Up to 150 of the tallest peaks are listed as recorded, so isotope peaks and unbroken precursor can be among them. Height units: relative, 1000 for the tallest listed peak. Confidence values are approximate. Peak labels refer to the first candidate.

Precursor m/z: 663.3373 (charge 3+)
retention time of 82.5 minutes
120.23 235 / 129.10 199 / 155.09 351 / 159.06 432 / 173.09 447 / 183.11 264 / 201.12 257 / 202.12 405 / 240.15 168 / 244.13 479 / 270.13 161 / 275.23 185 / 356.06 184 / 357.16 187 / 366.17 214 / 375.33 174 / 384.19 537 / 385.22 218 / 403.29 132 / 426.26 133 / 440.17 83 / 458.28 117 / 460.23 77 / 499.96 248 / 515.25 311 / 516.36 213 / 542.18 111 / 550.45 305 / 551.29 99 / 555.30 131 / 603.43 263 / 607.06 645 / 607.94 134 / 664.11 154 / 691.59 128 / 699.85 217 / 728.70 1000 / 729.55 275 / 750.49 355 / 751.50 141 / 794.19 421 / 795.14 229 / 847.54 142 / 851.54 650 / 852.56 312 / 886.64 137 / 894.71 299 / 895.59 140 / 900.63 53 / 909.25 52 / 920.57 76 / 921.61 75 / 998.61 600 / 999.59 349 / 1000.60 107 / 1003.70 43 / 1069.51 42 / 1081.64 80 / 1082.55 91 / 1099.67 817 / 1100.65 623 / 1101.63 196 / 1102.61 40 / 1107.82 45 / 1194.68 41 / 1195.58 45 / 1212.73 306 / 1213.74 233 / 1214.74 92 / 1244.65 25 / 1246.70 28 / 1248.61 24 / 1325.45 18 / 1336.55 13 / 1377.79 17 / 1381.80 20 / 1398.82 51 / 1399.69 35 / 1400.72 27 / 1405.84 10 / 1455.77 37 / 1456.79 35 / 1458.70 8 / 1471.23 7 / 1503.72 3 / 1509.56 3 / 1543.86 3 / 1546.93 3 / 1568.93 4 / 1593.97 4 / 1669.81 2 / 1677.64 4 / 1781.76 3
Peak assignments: y2+ at 275.23; y3+ at 403.29; y4+ at 516.36; y5+ at 603.43; y6+ at 750.49; y7+ at 851.54; y7++ at 426.26; y8+ at 998.61; y8++ at 499.96; y9+ at 1099.67; y9++ at 550.45; y10+ at 1212.73; y10++ at 607.06; y11+ at 1398.82; y11++ at 699.85; y12+ at 1455.77; y12++ at 728.70; y13++ at 794.19; y15++ at 894.71; b2+ at 201.12; y1-H2O+ at 129.10; y9-H2O+ at 1081.64; y10-H2O+ at 1194.68; y11-NH3+ at 1381.80; b2-H2O+ at 183.11; b3-H2O+ at 270.13; b4-H2O+ at 384.19; b5-H2O+ at 515.25; a2+ at 173.09; imm F at 120.23; imm W at 159.06; y6+ M+1 at 751.50; y7+ M+1 at 852.56; y8+ M+1 at 999.59; y9+ M+1 at 1100.65; y10+ M+1 at 1213.74; y11+ M+1 at 1399.69; y12+ M+1 at 1456.79
Likeliest peptide: EASNMGWLTFTFSLQKK (confidence 0.99)
Theoretical neutral mass: 1986.9873 Da; Matched intensity: 68%; Bond coverage: 13 of 16; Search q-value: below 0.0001; Protein: Protein flightless-1 homolog (Flii, Q9JJ28); Protein positions: 993-1009; Stretches of unproven order: E1-A2, S3-N4

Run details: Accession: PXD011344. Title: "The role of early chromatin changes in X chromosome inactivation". organism=Mus musculus. Sample conditions: strain: TX1072 female embryonic stem cell line or derived clone; material: embryonic stem cell nuclear extract; extract: anti-FLAG immunoprecipitation, on-bead digest. For digestion, trypsin was used. Note that the data were acquired on Orbitrap Fusion with HCD fragmentation. Low-resolution MS/MS; allow 0.5 m/z on fragment masses.